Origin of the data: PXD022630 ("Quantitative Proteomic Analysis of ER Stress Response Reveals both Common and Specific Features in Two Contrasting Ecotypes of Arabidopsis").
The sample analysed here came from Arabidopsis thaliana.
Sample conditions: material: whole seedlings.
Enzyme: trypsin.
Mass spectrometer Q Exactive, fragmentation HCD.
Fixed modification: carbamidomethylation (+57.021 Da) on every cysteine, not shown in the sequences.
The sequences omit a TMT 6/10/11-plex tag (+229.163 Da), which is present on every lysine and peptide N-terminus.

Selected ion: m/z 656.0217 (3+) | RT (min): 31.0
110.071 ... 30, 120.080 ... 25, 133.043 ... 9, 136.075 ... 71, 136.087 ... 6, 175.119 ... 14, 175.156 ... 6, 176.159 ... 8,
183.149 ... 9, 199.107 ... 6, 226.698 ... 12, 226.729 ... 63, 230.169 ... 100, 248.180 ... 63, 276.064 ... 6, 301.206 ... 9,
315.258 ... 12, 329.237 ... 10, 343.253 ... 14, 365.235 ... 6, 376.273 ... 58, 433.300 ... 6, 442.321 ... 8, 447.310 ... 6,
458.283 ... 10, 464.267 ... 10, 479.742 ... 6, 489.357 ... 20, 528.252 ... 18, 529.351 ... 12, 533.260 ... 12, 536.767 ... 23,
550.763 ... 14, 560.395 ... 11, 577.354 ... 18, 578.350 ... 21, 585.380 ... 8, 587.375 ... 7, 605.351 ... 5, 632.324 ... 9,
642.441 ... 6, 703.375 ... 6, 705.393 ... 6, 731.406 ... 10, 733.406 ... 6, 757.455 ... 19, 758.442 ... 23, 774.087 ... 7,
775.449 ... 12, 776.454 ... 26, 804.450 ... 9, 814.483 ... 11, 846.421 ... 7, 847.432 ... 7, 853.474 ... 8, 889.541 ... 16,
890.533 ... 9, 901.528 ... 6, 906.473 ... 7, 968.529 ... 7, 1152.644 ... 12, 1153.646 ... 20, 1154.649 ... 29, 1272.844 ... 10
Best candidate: VLSLDGSTCDEALK [very strong]
Chemical formula: C78[13C]8H146N18[15N]2O29S
Calculated monoisotopic mass: 1965.0494 Da
Precursor mass error: -3.1 ppm
Explained intensity: 27%
Order not fixed by the main ion series: T8-C9, D10-E11
Assigned peaks: immonium C(cam) (133.043) | cleaved tag (230.169) | b1 (329.237) | y1 (376.273) | b2 (442.321) | y2 (489.357) | b3 (529.351) | y3 (560.395) | b4 (642.441) | b5 (757.455) | y5 (804.450) | b6 (814.483) | b7 (901.528)